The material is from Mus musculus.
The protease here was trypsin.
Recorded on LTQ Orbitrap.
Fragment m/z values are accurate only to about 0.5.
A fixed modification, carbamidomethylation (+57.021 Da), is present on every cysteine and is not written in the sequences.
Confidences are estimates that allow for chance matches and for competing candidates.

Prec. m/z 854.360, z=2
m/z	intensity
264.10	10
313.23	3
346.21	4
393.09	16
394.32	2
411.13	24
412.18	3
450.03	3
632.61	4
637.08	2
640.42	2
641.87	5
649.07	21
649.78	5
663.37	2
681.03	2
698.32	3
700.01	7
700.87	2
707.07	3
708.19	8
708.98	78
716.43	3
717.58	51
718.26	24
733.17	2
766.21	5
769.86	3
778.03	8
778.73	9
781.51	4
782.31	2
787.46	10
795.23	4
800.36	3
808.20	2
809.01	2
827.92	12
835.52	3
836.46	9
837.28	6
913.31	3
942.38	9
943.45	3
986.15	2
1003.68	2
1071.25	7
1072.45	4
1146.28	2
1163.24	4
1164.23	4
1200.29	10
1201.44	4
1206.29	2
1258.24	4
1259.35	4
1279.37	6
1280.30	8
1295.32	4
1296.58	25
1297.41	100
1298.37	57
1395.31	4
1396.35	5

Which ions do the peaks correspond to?
313.23 y2 +CK[+6.0201]
450.03 y3 +H
681.03 y5 +CA
795.23 y6 +N
942.38 y7 +F
1071.25 y8 +E
1200.29 y9 +E
1297.41 y10 +P
649.07 y10^2
717.58 y11^2 +H
411.13 b3 +SWH
637.08 b5 +PE
766.21 b6 +E
913.31 b7 +F
1258.24 b10 +NCA
1395.31 b11 +H
778.73 b12^2 +C
1279.37 y10-H2O
708.98 y11-H2O^2
393.09 b3-H2O
412.18 b3+i
943.45 y7+i
1201.44 y9+i
1298.37 y10+i

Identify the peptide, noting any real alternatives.
SWHPEEFNCAHCK[+6.0201]
ID confidence: confident, 99%
Lower-ranked matches: none close

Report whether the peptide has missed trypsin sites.
No.

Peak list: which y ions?
y2, y3, y5, y6, y7, y8, y9, y10 and y11.

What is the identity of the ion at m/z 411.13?
m/z 411.13 is identified as b3, representing the first 3 residues (SWH), charge 1+.